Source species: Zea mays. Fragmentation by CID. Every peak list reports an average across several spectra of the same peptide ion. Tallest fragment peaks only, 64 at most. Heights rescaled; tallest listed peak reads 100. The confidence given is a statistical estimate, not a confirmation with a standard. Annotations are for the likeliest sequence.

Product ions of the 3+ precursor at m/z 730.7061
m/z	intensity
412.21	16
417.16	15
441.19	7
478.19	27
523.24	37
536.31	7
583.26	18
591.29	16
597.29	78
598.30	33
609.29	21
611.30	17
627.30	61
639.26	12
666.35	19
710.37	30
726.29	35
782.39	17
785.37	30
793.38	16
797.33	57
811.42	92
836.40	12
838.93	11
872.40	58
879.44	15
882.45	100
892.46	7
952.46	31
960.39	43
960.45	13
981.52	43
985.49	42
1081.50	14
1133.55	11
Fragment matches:
  597.29 y5
  710.37 y6 +I
  811.42 y7 +T
  882.45 y8 +A
  981.52 y9 +V
  782.39 y14++
  838.93 y15++ +L
  417.16 b4
  627.30 b6 +PL
  952.46 b9 +PVE
  1081.50 b10 +E
  611.30 y11-NH3++
  609.29 b6-H2O
  412.21 internal SNPL
  536.31 internal PLPVE
  583.26 internal PVEEQ
  598.30 y5 isotope
Possible identities: {"SQSNPLPVEEQVATIYTGTR": "99%"}
PTMs: none | Chemical formula: C94H152N26O34 | Share of listed intensity explained: 57% | Bond coverage: 10 of 19 | Source protein: ATP synthase subunit alpha, chloroplastic (atpA, P05022) | Residues: 424-443